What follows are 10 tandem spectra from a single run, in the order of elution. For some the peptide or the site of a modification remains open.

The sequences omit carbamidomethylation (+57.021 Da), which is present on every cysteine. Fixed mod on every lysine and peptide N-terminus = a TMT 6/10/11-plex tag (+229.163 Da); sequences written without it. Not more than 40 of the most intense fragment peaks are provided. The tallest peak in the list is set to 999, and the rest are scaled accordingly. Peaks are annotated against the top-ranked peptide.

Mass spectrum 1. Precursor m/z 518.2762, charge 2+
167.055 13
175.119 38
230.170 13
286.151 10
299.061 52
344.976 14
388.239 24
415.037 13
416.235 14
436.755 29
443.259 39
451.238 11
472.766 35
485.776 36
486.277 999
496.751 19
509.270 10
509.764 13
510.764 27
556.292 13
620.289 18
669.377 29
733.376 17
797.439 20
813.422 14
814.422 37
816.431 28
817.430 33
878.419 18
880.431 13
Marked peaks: y1+ 175.119, intact tag 230.170, y2-NH3+ 286.151, a2+ 388.239, b2+ 416.235, precursor-CH4SO++ 486.277, precursor-H2O++ 509.270, precursor-NH3++ 509.764, b4-CH4SO+ 556.292, b4+ 620.289, b5-CH4SO+ 669.377, b5+ 733.376, b6-CH4SO+ 797.439
Best candidate: GEM[Oxidation]GLQR
ID confidence: 0.90
Not ruled out: none close
Modified residues: oxidation on M3 | Protein: Peptide-N(4)-(N-acetyl-beta-glucosaminyl)asparagine amidase (NGLY1, Q96IV0) | Precursor neutral mass: 1034.538 Da

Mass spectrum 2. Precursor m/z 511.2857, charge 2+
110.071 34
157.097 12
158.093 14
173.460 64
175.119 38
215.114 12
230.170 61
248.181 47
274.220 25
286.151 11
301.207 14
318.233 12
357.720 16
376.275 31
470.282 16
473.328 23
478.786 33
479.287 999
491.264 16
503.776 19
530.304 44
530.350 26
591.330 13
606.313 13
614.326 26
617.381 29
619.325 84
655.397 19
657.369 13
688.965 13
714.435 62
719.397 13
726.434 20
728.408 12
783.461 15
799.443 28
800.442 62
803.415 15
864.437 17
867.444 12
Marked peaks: y1-NH3+ 158.093, y1+ 175.119, y2-NH3+ 215.114, intact tag 230.170, y3-NH3+ 286.151, b1+ 301.207, precursor-CH4SO++ 479.287, b4+ 606.313, b5-CH4SO+ 655.397, y7-CH4SO+ 657.369, b5+ 719.397, b6-CH4SO+ 726.434, b7-CH4SO+ 783.461
Best candidate: ATM[Oxidation]GLAGR
ID confidence: 0.90
Not ruled out: none close
Modified residues: oxidation on M3 | Protein: Alpha-1,3/1,6-mannosyltransferase ALG2 (ALG2, Q9H553) | Precursor neutral mass: 1020.557 Da

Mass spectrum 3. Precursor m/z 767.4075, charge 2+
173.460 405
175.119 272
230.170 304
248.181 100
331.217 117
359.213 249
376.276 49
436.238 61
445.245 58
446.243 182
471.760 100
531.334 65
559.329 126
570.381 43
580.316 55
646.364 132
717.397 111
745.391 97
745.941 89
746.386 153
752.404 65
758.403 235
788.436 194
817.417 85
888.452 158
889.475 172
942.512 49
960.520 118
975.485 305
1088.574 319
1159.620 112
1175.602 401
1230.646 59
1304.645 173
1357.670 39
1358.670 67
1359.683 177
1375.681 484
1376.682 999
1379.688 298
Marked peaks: y1+ 175.119, intact tag 230.170, a1+ 331.217, b1+ 359.213, b2+ 446.243, a3+ 531.334, b3+ 559.329, b4+ 646.364, b5+ 717.397, y7+ 746.386, precursor-H2O++ 758.403, b6+ 788.436, y8+ 817.417, y9+ 888.452, b7+ 889.475, b8-H2O+ 942.512, b8+ 960.520, y10+ 975.485, b9+ 1088.574, b10+ 1159.620, y12+ 1175.602, b11+ 1230.646, b12+ 1359.683
Best candidate: ESLSAATAQAAER
ID confidence: 0.99
Not ruled out: none close
Modified residues: only the fixed ones | Protein: Intermembrane lipid transfer protein VPS13C (VPS13C, Q709C8) | Precursor neutral mass: 1532.800 Da

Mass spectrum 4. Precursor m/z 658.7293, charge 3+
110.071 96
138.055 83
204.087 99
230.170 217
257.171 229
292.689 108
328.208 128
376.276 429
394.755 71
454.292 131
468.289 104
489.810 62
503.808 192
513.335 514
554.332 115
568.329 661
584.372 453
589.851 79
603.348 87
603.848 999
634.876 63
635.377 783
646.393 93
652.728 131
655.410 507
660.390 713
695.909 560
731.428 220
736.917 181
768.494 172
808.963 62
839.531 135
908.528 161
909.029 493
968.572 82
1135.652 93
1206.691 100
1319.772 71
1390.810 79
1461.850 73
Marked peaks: immonium H 110.071, intact tag 230.170, y2++ 257.171, y3++ 292.689, y4++ 328.208, y1+ 376.276, b3++ 394.755, b4++ 468.289, b5++ 503.808, y2+ 513.335, b6++ 568.329, y3+ 584.372, b7++ 603.848, precursor-H2O+++ 652.728, y4+ 655.410, b8++ 660.390, b9++ 695.909, b10++ 731.428, y5+ 768.494, y6+ 839.531, y7+ 968.572, b6+ 1135.652, b7+ 1206.691, b8+ 1319.772, b9+ 1390.810, b10+ 1461.850
Best candidate: KSNFAEALAAHK
ID confidence: 0.99
Not ruled out: none close
Modified residues: only the fixed ones | Protein: Protein disulfide-isomerase (P4HB, P07237) | Precursor neutral mass: 1973.166 Da

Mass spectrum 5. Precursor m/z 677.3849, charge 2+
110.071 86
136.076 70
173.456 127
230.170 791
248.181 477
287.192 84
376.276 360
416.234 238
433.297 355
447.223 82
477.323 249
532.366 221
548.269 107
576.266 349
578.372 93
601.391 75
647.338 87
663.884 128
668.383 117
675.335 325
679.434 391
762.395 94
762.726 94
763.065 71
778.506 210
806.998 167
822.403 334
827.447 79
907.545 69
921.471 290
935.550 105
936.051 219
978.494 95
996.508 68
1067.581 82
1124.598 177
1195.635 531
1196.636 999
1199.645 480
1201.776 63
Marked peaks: intact tag 230.170, b1+ 287.192, y1+ 376.276, y2+ 433.297, b2+ 447.223, y3+ 532.366, a3+ 548.269, b3+ 576.266, a4+ 647.338, precursor-H2O++ 668.383, b4+ 675.335, y4+ 679.434, y5+ 778.506, b5+ 822.403, y6+ 907.545, b6+ 921.471, b7+ 978.494, y7+ 1067.581
Best candidate: GCEVFVGK
ID confidence: 0.99
Not ruled out: none close
Modified residues: only the fixed ones | Precursor neutral mass: 1352.755 Da

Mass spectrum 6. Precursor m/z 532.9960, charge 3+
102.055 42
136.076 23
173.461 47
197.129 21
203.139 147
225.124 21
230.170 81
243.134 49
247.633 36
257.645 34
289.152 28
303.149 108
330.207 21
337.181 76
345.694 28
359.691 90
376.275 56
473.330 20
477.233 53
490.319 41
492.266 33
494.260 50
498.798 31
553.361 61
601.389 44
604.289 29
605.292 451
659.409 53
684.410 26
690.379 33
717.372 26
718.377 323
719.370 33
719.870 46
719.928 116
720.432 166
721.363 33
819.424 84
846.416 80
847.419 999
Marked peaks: intact tag 230.170, y1+ 376.275, b2+ 492.266, b4++ 498.798, y5++ 553.361, y3+ 601.389
Best candidate: FDFKPQK
ID confidence: 0.85
Not ruled out: other 0.15
Modified residues: only the fixed ones | Protein: Lipopolysaccharide-responsive and beige-like anchor protein (LRBA, P50851) | Precursor neutral mass: 1595.966 Da

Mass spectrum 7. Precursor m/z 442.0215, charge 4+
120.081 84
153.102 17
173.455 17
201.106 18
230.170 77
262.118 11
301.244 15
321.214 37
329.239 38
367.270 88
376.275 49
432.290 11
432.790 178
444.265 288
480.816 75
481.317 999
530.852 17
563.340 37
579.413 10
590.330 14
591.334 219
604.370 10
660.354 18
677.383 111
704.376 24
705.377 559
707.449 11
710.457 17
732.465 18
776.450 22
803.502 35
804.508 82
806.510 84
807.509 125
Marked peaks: immonium F 120.081, intact tag 230.170, int. FN 262.118, a1+ 301.244, y4+++ 321.214, b1+ 329.239, y2++ 367.270, y1+ 376.275, y3++ 432.790, b2+ 444.265, y4++ 481.317, y5++ 530.852, a3+ 563.340, b3+ 591.334, a4+ 677.383, b4+ 705.377
Best candidate: VDFNVPMKK
ID confidence: 0.99
Not ruled out: none close
Modified residues: only the fixed ones | Protein: Phosphoglycerate kinase 2 (PGK2, P07205) | Precursor neutral mass: 1764.057 Da

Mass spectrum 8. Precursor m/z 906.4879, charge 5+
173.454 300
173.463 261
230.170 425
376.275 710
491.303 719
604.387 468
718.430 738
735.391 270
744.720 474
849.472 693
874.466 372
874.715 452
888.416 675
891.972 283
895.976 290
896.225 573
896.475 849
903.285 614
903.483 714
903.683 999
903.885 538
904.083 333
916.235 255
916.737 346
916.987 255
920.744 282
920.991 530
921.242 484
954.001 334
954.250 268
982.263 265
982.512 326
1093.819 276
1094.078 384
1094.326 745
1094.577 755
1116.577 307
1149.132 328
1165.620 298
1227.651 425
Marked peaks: intact tag 230.170, y1+ 376.275, y2+ 491.303, y3+ 604.387, y4+ 718.430, b16+++ 744.720, y5+ 849.472, b14++ 888.416, b16++ 1116.577, y17++ 1149.132
Best candidate: ACALSIEESCRPGDKVPPIKPNAGEESVMNLDK
ID confidence: 0.60
Not ruled out: other 0.40
Precursor neutral mass: 4527.403 Da

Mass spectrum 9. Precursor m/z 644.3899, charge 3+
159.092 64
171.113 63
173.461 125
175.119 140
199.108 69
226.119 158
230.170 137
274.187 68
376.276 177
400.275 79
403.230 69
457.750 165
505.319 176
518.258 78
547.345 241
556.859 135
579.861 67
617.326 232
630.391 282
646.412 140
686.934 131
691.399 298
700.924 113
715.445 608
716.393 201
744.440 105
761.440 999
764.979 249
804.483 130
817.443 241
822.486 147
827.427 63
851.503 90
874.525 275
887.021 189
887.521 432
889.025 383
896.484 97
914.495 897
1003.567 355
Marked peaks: y1+ 175.119, intact tag 230.170, b6++ 579.861, b8++ 700.924, b9++ 744.440, b11++ 822.486
Best candidate: SLLEKELESVGIR
ID confidence: 0.90
Not ruled out: none close
Modified residues: only the fixed ones | Protein: Developmentally-regulated GTP-binding protein 2 (DRG2, P55039) | Precursor neutral mass: 1930.148 Da

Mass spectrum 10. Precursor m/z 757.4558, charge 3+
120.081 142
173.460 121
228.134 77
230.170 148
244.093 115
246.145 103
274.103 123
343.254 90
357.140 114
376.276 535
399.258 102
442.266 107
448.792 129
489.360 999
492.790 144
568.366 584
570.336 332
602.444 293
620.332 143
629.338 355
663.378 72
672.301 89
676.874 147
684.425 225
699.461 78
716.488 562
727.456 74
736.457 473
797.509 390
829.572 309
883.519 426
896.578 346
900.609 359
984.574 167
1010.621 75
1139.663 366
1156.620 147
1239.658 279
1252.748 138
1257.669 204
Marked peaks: immonium F 120.081, int. LN 228.134, intact tag 230.170, int. TGD 274.103, b1+ 343.254, y1+ 376.276, int. TIAL 399.258, y2+ 489.360, b4+ 568.366, y3+ 602.444, y4-NH3+ 699.461, y4+ 716.488, b6+ 736.457, y5+ 829.572, b7+ 883.519, y6+ 900.609, b8+ 984.574, b10+ 1156.620, b11-H2O+ 1239.658, b11+ 1257.669
Best candidate: IGPAPAFTGDTIALNIIK
ID confidence: 0.99
Not ruled out: none close
Modified residues: only the fixed ones | Protein: Fibulin-2 (FBLN2, P98095) | Precursor neutral mass: 2269.346 Da

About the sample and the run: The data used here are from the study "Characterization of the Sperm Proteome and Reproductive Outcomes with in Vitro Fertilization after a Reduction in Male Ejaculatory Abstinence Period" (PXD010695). organism=Homo sapiens. Conditions of this sample: material: sperm from semen; clinical group: normal. The digestion used trypsin. The spectra come from Orbitrap Fusion, and fragmentation was by HCD.